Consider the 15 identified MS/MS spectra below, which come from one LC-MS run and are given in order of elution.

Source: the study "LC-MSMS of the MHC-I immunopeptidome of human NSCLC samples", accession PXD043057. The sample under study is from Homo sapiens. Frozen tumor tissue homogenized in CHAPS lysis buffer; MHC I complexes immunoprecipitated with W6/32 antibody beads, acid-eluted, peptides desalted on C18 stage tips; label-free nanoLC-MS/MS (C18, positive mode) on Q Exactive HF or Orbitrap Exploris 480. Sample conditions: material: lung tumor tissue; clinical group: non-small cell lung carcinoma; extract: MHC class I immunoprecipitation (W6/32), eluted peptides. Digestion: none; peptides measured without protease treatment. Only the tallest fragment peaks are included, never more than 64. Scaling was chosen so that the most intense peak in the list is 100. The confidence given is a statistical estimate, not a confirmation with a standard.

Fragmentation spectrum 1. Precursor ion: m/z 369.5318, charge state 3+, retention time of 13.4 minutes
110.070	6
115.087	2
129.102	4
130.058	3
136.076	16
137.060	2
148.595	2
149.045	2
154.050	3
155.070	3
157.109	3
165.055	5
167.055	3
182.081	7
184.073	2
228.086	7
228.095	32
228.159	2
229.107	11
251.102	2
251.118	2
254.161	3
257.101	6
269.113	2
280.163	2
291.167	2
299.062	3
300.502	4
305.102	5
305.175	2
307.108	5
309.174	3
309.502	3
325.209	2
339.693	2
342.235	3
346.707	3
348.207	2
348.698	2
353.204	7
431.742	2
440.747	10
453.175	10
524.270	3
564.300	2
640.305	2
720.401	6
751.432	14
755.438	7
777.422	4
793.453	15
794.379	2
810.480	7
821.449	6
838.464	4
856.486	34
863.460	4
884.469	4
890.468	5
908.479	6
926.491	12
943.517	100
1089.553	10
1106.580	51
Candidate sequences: {"RRGPNRTSY": "strong"}
Molecular formula: C45H75N19O14
Mass error: -0.5 ppm
Order not shown by the fragments: G3-P4, R6-T7
Explained peaks: 182.081 y1, 269.113 y2, 640.305 y5, 794.379 y7, 157.109 b2++, 291.167 b5++, 251.102 y2-H2O, 148.595 b2-NH3++, 353.204 b3-NH3, 564.300 b5-NH3, 720.401 b6-NH3, 821.449 b7-NH3, 908.479 b8-NH3, 342.235 a3, 1106.580 p, 136.076 immonium Y

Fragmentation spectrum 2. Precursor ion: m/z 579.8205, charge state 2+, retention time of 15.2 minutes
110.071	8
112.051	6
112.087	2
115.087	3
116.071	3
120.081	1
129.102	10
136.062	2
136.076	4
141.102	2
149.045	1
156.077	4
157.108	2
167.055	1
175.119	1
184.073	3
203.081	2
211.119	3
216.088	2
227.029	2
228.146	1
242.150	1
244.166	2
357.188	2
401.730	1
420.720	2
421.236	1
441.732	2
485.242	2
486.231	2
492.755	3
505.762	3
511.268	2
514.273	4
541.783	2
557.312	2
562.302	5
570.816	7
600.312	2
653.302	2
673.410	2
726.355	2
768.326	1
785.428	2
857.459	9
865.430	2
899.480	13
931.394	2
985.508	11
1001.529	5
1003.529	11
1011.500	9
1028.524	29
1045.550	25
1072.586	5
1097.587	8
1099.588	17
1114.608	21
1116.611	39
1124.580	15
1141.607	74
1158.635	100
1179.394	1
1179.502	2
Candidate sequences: {"RAEERTRQL": "strong"}
Molecular formula: C46H83N19O16
Mass error: -0.1 ppm
Order not shown by the fragments: R1-A2, R5-R7
Explained peaks: 673.410 y5, 401.730 y6++, 228.146 b2, 357.188 b3, 486.231 b4, 899.480 b7, 514.273 b8++, 242.150 y2-H2O, 785.428 y6-NH3, 985.508 y8-NH3, 211.119 b2-NH3, 726.355 b6-NH3, 441.732 b7-NH3++, 505.762 b8-NH3++, 570.816 p-H2O++, 1158.635 p, 112.087 immonium R-NH3

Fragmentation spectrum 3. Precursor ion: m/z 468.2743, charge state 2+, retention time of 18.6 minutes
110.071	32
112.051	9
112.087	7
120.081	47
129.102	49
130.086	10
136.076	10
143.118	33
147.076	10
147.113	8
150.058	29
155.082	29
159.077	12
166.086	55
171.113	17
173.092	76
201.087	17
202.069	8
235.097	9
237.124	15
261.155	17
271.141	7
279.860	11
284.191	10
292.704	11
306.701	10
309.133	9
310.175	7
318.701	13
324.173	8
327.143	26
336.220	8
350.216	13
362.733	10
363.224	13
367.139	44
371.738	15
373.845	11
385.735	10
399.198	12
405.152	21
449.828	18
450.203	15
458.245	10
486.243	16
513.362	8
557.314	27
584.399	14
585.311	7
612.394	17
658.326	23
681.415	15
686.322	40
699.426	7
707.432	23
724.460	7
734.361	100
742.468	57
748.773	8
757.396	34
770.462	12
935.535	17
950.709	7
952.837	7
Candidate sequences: {"KRKGAASAF": "strong"}
Molecular formula: C41H70N14O11
Mass error: -0.9 ppm
Order not shown by the fragments: K1-A6
Explained peaks: 166.086 y1, 237.124 y2, 612.394 b6, 306.701 b6++, 699.426 b7, 350.216 b7++, 770.462 b8, 385.735 b8++, 681.415 b7-H2O, 584.399 a6, 742.468 a8, 112.087 immonium R-NH3, 120.081 immonium F

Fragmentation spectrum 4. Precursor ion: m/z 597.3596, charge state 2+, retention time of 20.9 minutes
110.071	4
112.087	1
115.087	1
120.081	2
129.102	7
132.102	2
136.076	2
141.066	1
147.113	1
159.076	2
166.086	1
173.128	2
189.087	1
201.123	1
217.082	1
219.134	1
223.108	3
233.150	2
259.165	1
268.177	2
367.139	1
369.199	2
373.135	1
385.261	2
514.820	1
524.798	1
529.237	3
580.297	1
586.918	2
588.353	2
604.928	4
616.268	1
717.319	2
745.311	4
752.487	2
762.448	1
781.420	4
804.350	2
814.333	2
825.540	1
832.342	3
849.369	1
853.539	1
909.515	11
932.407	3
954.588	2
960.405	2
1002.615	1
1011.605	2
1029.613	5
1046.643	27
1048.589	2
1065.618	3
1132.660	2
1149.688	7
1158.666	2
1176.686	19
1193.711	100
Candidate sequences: {"KRKSLRTTGF": "very strong"}
Molecular formula: C52H92N18O14
Mass error: +0.5 ppm
Order not shown by the fragments: S4-R6
Explained peaks: 166.086 y1, 223.108 y2, 781.420 y7, 909.515 y8, 1065.618 y9, 385.261 b6++, 514.820 b9++, 1048.589 y9-NH3, 524.798 y9-NH3++, 268.177 b2-NH3, 752.487 b6-NH3, 853.539 b7-NH3, 954.588 b8-NH3, 1011.605 b9-NH3, 588.353 p-H2O++, 1193.711 p, 112.087 immonium R-NH3, 120.081 immonium F
Likely interfering peptide: REQDSESQTL, 2+, precursor 596.78. Ions: 132.102 y1, 233.150 y2, 529.237 b4, 616.268 b5, 745.311 b6, 832.342 b7, 960.405 b8

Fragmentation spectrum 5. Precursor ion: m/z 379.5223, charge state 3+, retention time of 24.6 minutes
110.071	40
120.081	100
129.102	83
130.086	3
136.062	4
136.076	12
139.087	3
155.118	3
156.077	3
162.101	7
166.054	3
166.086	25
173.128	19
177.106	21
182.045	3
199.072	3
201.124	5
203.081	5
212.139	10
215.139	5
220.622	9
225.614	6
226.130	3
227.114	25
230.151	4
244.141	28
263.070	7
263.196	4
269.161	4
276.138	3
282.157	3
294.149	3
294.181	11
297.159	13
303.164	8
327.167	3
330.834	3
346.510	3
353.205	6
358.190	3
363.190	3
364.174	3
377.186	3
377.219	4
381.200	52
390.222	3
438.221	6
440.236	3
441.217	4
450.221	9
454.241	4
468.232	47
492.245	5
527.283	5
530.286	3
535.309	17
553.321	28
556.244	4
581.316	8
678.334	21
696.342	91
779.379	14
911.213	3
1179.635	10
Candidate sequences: {"SRHSLDM(+15.99)KF": "very strong"}
Molecular formula: C48H77N15O15S
Mass error: +0.6 ppm
Order not shown by the fragments: S1-R2
Explained peaks: 166.086 y1, 294.181 y2, 441.217 y3, 556.244 y4, 244.141 b2, 381.200 b3, 468.232 b4, 581.316 b5, 696.342 b6, 377.219 y3-CH4SO, 492.245 y4-CH4SO, 226.130 b2-H2O, 227.114 b2-NH3, 363.190 b3-H2O, 364.174 b3-NH3, 450.221 b4-H2O, 225.614 b4-H2O++, 282.157 b5-H2O++, 678.334 b6-H2O, 779.379 b7-CH4SO, 353.205 a3, 440.236 a4, 553.321 a5, 358.190 p-CH4SO+++, 173.128 int(SL-CO), 201.124 int(SL), 263.070 int(DM(+15.99)), 276.138 int(M(+15.99)K), 110.071 immonium H, 120.081 immonium F

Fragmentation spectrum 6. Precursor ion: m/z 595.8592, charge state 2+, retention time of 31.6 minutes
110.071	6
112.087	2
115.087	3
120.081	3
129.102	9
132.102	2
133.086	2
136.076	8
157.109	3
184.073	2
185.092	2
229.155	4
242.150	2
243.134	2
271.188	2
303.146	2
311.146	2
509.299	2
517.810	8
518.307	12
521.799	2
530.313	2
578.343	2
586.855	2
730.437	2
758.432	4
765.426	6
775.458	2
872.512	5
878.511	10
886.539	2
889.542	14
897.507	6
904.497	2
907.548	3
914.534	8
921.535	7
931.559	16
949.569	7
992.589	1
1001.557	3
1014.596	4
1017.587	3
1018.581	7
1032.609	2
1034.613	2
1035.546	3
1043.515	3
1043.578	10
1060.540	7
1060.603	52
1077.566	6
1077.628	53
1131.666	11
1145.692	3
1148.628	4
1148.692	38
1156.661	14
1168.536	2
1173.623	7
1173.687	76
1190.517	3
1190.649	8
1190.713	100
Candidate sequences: {"RRLSVYRQI": "strong"}
Molecular formula: C52H91N19O13
Mass error: -0.4 ppm
Order not shown by the fragments: S4-Y6
Explained peaks: 132.102 y1, 765.426 y6, 878.511 y7, 1034.613 y8, 517.810 y8++, 775.458 b6, 931.559 b7, 530.313 b8++, 242.150 y2-H2O, 243.134 y2-NH3, 1017.587 y8-NH3, 509.299 y8-NH3++, 758.432 b6-NH3, 914.534 b7-NH3, 521.799 b8-NH3++, 586.855 p-H2O++, 1190.713 p, 112.087 immonium R-NH3, 136.076 immonium Y

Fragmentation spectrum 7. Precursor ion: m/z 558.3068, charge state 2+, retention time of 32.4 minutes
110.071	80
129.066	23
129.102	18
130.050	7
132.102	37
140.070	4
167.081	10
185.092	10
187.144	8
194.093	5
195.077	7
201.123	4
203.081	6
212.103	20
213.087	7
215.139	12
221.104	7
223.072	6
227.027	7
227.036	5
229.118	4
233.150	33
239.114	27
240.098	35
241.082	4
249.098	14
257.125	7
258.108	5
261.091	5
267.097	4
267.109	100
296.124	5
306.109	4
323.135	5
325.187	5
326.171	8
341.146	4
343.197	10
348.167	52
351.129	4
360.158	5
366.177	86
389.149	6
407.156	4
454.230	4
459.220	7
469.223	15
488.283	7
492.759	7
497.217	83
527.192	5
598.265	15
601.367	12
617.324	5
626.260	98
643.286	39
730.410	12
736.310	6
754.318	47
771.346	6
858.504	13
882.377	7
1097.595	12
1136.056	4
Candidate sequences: {"QEKEAIERL": "strong"}
Molecular formula: C47H82N14O17
Mass error: +0.7 ppm
Order not shown by the fragments: Q1-E2, A5-R8
Explained peaks: 132.102 y1, 601.367 y5, 730.410 y6, 858.504 y7, 258.108 b2, 492.759 b8++, 240.098 b2-H2O, 241.082 b2-NH3
Likely interfering peptide: HEVMEQQTL, 2+, precursor 557.76. Ions: 233.150 y2, 267.109 b2, 366.177 b3, 497.217 b4, 626.260 b5, 754.318 b6, 882.377 b7

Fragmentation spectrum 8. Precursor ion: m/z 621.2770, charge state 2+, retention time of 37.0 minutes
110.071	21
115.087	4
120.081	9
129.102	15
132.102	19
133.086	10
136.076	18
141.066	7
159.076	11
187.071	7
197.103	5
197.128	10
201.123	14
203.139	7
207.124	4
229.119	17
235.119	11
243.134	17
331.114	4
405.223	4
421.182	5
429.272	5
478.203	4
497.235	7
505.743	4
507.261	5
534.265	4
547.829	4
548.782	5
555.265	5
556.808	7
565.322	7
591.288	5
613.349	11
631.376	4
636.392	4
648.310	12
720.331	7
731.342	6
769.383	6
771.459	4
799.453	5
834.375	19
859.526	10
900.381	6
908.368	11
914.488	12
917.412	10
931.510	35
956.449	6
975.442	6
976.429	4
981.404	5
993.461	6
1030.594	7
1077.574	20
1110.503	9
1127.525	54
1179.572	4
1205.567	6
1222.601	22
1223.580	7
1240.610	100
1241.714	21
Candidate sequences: {"GEPHGLENM(+15.99)EL": "very strong"}
Molecular formula: C51H80N14O20S
Mass error: +0.0 ppm
Order not shown by the fragments: G1-E2, P3-H4
Explained peaks: 132.102 y1, 187.071 b2, 421.182 b4, 478.203 b5, 591.288 b6, 720.331 b7, 834.375 b8, 981.404 b9, 243.134 y2-H2O, 917.412 b9-CH4SO, 159.076 a2, 110.071 immonium H

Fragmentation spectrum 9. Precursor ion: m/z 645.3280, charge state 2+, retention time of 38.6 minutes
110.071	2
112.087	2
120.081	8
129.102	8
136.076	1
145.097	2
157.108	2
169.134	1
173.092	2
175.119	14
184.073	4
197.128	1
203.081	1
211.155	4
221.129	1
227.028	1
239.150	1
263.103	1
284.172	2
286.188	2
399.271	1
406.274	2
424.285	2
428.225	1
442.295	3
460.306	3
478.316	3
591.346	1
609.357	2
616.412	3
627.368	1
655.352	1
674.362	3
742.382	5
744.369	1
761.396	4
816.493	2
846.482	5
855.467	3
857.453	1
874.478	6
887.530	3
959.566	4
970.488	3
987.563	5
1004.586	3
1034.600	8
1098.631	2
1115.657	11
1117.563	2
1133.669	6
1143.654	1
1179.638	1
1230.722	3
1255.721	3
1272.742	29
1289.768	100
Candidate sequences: {"ATFDLSVQGSHK": "strong"}
Molecular formula: C56H88N16O19
Mass error: +0.2 ppm
Order not shown by the fragments: A1-T2, V7-Q8, G9-S10, H11-K12
Explained peaks: 284.172 y2, 428.225 y4, 655.352 y6, 742.382 y7, 855.467 y8, 970.488 y9, 1117.563 y10, 173.092 b2, 129.102 y1-H2O, 145.097 a2, 110.071 immonium H, 120.081 immonium F
Likely interfering peptide: RVFAAESIIKR, 2+, precursor 645.39. Ions: 175.119 y1, 616.412 y5, 674.362 b6, 761.396 b7, 816.493 y7, 874.478 b8, 887.530 y8, 987.563 b9, 1034.600 y9, 1115.657 b10, 1133.669 y10

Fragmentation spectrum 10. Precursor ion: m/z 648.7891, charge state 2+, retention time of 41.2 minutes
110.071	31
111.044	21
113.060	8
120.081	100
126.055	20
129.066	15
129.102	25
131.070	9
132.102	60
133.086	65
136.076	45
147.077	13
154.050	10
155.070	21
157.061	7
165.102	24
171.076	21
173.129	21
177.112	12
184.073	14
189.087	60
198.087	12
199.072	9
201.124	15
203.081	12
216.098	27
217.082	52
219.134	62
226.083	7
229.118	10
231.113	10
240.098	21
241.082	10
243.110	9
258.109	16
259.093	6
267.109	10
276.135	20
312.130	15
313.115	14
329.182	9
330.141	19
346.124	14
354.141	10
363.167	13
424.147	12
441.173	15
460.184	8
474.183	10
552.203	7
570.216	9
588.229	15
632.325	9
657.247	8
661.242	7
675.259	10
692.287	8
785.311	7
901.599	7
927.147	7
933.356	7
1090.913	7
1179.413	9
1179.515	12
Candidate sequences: {"SEEQNSQFQSL": "very strong"}
Molecular formula: C53H81N15O23
Mass error: +0.5 ppm
Order not shown by the fragments: S1-E2, Q7-Q9
Explained peaks: 132.102 y1, 219.134 y2, 217.082 b2, 346.124 b3, 474.183 b4, 588.229 b5, 675.259 b6, 201.124 y2-H2O, 329.182 y3-H2O, 199.072 b2-H2O, 570.216 b5-H2O, 657.247 b6-H2O, 785.311 b7-H2O, 933.356 b8-NH3, 189.087 a2, 312.130 int(QNS-H2O), 330.141 int(QNS), 363.167 int(SQF), 120.081 immonium F

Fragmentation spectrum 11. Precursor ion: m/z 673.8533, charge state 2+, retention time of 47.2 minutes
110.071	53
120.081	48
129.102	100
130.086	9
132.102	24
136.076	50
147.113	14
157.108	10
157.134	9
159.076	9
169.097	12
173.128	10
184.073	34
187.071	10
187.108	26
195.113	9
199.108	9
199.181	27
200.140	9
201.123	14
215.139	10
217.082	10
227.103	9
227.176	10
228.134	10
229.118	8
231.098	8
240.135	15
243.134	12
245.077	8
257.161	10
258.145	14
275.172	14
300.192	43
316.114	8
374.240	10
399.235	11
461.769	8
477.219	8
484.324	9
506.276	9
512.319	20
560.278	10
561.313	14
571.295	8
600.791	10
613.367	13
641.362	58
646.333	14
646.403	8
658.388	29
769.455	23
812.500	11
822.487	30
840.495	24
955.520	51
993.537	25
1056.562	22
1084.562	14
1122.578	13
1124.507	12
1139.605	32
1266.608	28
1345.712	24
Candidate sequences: {"REIIEKADEML": "very strong"}
Molecular formula: C57H99N15O20S
Mass error: +0.7 ppm
Order not shown by the fragments: R1-I3
Explained peaks: 132.102 y1, 399.235 b3, 512.319 b4, 641.362 b5, 769.455 b6, 840.495 b7, 955.520 b8, 1084.562 b9, 822.487 b7-H2O, 484.324 a4, 613.367 a5, 812.500 a7, 1056.562 a9, 316.114 int(ADE)

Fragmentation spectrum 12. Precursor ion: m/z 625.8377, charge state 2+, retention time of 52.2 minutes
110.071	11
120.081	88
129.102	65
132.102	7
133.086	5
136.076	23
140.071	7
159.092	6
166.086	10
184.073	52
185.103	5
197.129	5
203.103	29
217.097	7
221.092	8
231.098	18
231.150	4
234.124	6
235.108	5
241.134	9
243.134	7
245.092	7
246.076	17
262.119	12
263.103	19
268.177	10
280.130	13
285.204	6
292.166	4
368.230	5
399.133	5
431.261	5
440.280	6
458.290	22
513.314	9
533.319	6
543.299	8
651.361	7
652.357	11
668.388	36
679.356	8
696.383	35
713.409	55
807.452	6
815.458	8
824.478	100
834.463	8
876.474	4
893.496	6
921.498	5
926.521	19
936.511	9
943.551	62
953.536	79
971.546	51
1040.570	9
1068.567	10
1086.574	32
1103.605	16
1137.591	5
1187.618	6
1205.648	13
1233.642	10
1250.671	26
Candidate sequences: {"KRFTYKFNF": "very strong"}
Molecular formula: C62H87N15O13
Mass error: +0.1 ppm
Order not shown by the fragments: K1-R2, F3-T4
Explained peaks: 166.086 y1, 280.130 y2, 285.204 b2, 533.319 b4, 696.383 b5, 824.478 b6, 971.546 b7, 543.299 b8++, 262.119 y2-H2O, 263.103 y2-NH3, 268.177 b2-NH3, 679.356 b5-NH3, 807.452 b6-NH3, 953.536 b7-H2O, 1068.567 b8-NH3, 668.388 a5, 943.551 a7, 1250.671 p, 292.166 int(YK), 120.081 immonium F, 136.076 immonium Y

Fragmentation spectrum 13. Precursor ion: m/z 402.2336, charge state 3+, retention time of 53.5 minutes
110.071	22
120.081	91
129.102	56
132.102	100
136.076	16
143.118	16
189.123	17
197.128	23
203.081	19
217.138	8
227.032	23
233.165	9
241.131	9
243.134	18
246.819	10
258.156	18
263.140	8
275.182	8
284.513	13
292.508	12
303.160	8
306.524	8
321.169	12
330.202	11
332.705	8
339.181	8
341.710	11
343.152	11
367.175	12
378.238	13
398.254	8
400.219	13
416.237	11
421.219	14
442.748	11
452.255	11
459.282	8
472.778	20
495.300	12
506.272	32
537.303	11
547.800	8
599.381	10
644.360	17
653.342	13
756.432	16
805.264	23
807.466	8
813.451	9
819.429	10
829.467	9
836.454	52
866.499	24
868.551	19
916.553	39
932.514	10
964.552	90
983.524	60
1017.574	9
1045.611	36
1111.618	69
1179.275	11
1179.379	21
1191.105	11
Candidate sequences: {"KRWKTMLEL": "strong"}
Molecular formula: C55H93N15O13S
Mass error: -0.7 ppm
Order not shown by the fragments: K1-K4, T5-M6
Explained peaks: 132.102 y1, 599.381 b4, 416.237 b6++, 472.778 b7++, 537.303 b8++, 243.134 y2-H2O, 341.710 b5-H2O++, 813.451 b6-H2O

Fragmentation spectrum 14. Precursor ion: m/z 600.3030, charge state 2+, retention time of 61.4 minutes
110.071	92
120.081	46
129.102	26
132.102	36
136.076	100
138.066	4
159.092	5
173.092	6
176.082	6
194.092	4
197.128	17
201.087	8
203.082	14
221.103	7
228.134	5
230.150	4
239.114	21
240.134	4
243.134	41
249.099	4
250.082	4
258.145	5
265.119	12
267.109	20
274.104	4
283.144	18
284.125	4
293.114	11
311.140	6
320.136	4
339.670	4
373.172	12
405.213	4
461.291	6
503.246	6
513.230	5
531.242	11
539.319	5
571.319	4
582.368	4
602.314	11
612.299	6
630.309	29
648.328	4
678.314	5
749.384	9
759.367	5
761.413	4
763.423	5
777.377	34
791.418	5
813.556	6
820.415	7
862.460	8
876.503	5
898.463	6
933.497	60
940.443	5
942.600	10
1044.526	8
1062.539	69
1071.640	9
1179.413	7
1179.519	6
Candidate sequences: {"HEATLRCWAL": "very strong"}
Molecular formula: C53H82N16O14S
Mass error: -0.2 ppm
Order not shown by the fragments: R6-A9
Explained peaks: 132.102 y1, 648.328 y5, 761.413 y6, 862.460 y7, 933.497 y8, 1062.539 y9, 267.109 b2, 1044.526 y9-H2O, 249.099 b2-H2O, 320.136 b3-H2O, 239.114 a2, 110.071 immonium H, 159.092 immonium W
Likely interfering peptide: KEDSAVFYEL, 2+, precursor 600.79. Ions: 258.145 b2, 373.172 b3, 531.242 b5, 630.309 b6, 777.377 b7, 940.443 b8

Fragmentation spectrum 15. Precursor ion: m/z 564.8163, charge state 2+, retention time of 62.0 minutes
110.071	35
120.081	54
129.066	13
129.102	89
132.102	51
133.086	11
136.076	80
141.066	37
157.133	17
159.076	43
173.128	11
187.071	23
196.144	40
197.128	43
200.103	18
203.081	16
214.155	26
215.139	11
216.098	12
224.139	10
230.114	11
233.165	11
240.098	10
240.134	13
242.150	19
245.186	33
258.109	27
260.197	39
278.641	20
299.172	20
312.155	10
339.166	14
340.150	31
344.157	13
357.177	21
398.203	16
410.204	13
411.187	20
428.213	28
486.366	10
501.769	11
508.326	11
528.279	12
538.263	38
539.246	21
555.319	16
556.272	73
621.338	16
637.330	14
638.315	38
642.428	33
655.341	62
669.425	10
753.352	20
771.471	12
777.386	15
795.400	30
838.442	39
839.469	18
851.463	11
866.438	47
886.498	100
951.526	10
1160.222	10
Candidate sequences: {"QEVAQVASAIL": "very strong"}
Molecular formula: C49H85N13O17
Mass error: -0.5 ppm
Order not shown by the fragments: Q1-E2, A7-A9
Explained peaks: 132.102 y1, 245.186 y2, 258.109 b2, 357.177 b3, 428.213 b4, 556.272 b5, 655.341 b6, 240.098 b2-H2O, 339.166 b3-H2O, 340.150 b3-NH3, 410.204 b4-H2O, 411.187 b4-NH3, 538.263 b5-H2O, 539.246 b5-NH3, 637.330 b6-H2O, 638.315 b6-NH3, 795.400 b8-H2O, 866.438 b9-H2O, 230.114 a2, 528.279 a5, 299.172 int(VAQ)